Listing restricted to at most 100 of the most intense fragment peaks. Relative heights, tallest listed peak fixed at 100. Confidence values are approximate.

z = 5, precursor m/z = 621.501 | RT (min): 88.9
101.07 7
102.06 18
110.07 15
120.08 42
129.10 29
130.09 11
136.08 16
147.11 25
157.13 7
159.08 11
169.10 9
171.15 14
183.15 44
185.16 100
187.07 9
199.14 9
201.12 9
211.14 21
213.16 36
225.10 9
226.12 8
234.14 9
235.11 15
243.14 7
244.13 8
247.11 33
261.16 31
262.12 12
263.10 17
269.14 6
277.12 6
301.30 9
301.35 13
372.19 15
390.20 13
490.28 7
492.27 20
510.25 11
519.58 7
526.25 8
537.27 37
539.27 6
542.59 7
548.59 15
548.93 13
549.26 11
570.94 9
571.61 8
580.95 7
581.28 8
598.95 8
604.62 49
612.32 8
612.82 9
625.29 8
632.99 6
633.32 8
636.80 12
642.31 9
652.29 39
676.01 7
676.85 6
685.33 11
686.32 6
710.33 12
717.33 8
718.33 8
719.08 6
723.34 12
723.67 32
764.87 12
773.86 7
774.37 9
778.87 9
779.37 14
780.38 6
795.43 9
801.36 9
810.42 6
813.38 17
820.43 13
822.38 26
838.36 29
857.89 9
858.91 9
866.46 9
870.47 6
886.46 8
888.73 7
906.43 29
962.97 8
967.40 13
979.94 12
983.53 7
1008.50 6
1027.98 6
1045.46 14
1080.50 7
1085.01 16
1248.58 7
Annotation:
mz,ion
147.11,y1+ +K
261.16,y2+ +N
390.20,y3+ +E
537.27,y4+ +F
269.14,y4++
652.29,y5+ +D
723.34,y6+ +A
838.36,y7+ +D
967.40,y8+ +E
1248.58,y11+ +PAL
213.16,b2+ +VL
129.10,y1-H2O+
130.09,y1-NH3+
244.13,y2-NH3+
372.19,y3-H2O+
801.36,y14-H2O++
185.16,a2+
526.25,internal PALED
102.06,E immonium
110.07,H immonium
120.08,F immonium
136.08,Y immonium
Potential peptides: {"VLPLEEAYRFHEFHSPALEDADFENK": "90%"}
Bond coverage: 10 of 25
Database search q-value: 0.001
Protein: EH domain-containing protein 4 (Ehd4, Q9EQP2)
Protein positions: 36-61
Neutral mass: 3102.469 Da

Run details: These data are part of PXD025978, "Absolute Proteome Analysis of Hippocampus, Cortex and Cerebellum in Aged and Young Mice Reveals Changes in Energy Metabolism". Sample species: Mus musculus. Recorded for this sample: strain: C57BL/10J; extract: SDS lysate, MED FASP LysC and trypsin digest. Cleavage enzyme: trypsin. Spectra were recorded on Q Exactive HF using HCD fragmentation.